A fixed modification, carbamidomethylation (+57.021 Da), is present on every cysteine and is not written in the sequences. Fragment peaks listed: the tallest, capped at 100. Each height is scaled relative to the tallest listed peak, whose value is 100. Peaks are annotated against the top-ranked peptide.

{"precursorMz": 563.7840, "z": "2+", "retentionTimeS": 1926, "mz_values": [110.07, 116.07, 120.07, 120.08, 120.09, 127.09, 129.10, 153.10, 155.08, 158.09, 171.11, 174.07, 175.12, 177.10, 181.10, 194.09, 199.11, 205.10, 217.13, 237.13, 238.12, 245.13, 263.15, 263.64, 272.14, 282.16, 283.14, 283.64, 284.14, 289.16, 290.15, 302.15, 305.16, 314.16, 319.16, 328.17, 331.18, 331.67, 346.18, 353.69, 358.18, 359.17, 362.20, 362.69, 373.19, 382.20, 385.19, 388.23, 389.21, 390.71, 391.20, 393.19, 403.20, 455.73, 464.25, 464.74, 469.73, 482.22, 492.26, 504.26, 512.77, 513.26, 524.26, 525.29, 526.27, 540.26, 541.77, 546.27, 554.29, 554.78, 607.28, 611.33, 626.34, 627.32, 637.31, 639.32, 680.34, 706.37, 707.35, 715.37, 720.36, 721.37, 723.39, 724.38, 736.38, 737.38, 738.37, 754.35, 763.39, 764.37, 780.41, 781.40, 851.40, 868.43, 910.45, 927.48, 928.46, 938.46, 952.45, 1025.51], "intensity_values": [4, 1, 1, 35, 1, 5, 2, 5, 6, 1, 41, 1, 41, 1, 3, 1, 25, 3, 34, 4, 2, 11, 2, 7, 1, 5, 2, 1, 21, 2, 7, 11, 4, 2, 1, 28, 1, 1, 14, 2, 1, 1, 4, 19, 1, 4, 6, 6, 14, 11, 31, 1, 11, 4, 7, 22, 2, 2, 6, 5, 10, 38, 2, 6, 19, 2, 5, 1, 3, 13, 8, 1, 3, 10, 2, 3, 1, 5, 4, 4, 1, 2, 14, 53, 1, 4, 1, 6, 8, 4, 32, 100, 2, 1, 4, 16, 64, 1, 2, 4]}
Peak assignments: immonium H (110.07), immonium F (120.08), internal-GP-CO (127.09), internal-GP (155.08), y1-NH3 (158.09), a2 (171.11), y1 (175.12), internal-FG-CO (177.10), b2-H2O (181.10), b2 (199.11), internal-FG (205.10), internal-PF-CO (217.13), internal-HV (237.13), internal-PF (245.13), y2-H2O (272.14), y2 (290.15), internal-PFG (302.15), y5-H2O++ (305.16), y5++ (314.16), b3-H2O (328.17), b3 (346.18), y6-H2O++ (353.69), y6++ (362.69), y7-H2O++ (382.20), b4-H2O (385.19), y3 (389.21), y7++ (391.20), internal-GPTH (393.19), b4 (403.20), y8-H2O++ (455.73), y8++ (464.74), y9-H2O++ (504.26), y9++ (513.26), y4 (526.27), precursor-H2O++ (554.78), y5 (627.32), internal-PFGPTH (637.31), y6-H2O (706.37), y6-NH3 (707.35), y6 (724.38), b7 (738.37), y7-H2O (763.39), y7-NH3 (764.37), y7 (781.40), y8-H2O (910.45), y8 (928.46), b9 (952.45), y9 (1025.51)
Interpretation: TPFGPTHVN[+0.9840]R, 99%
Calculated monoisotopic mass: 1125.5567 Da
Precursor mass error: -2.9 ppm
Explained intensity: 76%
Backbone bonds with an ion: 9 of 9
Precursor neutral mass: 1125.553 Da

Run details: Species of origin: Homo sapiens. Protease for the digest: trypsin. Fragmentation used: HCD.